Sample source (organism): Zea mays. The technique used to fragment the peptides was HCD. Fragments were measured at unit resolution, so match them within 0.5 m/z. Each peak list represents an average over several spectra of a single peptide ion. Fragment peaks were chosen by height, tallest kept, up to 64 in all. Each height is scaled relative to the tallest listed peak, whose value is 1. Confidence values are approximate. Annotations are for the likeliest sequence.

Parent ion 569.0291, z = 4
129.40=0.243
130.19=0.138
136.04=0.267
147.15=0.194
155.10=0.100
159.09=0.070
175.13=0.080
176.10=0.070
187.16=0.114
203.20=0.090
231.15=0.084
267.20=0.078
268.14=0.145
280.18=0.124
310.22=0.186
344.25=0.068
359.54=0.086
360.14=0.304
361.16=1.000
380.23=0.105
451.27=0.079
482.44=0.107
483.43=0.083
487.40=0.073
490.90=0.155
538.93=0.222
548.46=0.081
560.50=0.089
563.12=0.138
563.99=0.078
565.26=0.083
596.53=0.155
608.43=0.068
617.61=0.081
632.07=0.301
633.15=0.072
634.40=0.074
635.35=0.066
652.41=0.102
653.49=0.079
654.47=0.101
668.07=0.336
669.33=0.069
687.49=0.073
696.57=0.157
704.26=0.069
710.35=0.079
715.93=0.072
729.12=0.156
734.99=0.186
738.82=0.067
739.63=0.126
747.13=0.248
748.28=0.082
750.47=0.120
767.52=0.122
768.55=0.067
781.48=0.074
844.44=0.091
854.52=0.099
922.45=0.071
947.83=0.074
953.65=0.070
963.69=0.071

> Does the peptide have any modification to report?
The answer is no.

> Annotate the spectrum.
y(1) (147.15); y(2) (310.22); y(6) (750.47); y(8) (963.69); y(8)^2 (482.44); y(9)^2 (538.93); y(10)^2 (596.53); y(11)^2 (632.07); y(12)^2 (696.57); y(13)^2 (747.13); y(21)^3 (734.99); b(5) (380.23); b(6) (451.27); b(7) (565.26); b(8) (652.41); b(9) (781.48); y(12)-H2O^2 (687.49); b(8)-H2O (634.40); immonium Y (136.04)

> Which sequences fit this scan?
AGGGHANSETEADLGRPPFVYK
Confidence: firm
Other contenders: none found

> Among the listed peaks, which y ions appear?
y1, y2, y6, y8, y9, y10, y11, y12, y13 and y21.

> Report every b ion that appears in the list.
b5, b6, b7, b8 and b9.

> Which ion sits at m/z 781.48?
What appears at m/z 781.48 is b(9), namely the first 9 residues (AGGGHANSE), charge 1+.